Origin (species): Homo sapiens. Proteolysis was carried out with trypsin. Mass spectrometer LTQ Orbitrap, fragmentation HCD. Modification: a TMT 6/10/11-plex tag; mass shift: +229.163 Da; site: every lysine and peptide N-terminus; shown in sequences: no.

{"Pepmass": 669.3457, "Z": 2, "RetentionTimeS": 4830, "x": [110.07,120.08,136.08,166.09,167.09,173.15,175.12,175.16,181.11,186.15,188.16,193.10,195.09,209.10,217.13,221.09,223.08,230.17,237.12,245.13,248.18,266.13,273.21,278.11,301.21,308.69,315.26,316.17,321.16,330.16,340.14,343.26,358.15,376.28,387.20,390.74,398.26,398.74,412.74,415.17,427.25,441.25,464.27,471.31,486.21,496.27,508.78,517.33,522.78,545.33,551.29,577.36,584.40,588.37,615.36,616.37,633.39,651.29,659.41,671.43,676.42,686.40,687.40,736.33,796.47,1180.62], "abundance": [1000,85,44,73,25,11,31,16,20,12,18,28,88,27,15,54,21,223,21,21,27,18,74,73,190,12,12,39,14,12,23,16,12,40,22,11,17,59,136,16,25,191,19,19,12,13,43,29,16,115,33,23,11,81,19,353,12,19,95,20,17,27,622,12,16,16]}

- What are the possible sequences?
  APFAAHGYGAF
Estimated probability: 99%
Also possible: none close

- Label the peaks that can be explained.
  166.09 = y1 +F | 237.12 = y2 +A | 651.29 = y6 | 301.21 = b1 +A | 398.26 = b2 +P | 545.33 = b3 +F | 616.37 = b4 +A | 687.40 = b5 +A | 412.74 = b6²⁺ +H | 441.25 = b7²⁺ +G | 522.78 = b8²⁺ +Y | 551.29 = b9²⁺ +G | 273.21 = a1 | 517.33 = a3 | 588.37 = a4 | 659.41 = a5 | 167.09 = internal-HG-CO | 181.11 = internal-AH-CO | 193.10 = internal-GY-CO | 195.09 = internal-HG | 209.10 = internal-AH | 217.13 = internal-PF-CO | 221.09 = internal-GY | 245.13 = internal-PF | 266.13 = internal-AHG | 278.11 = internal-GYG | 316.17 = internal-PFA | 358.15 = internal-HGY | 387.20 = internal-PFAA | 415.17 = internal-HGYG | 110.07 = imm(H) | 120.08 = imm(F) | 136.08 = imm(Y) | 230.17 = whole tag

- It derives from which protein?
  Proteasome subunit beta type-2 (PSMB2, P49721), residues 127 to 137.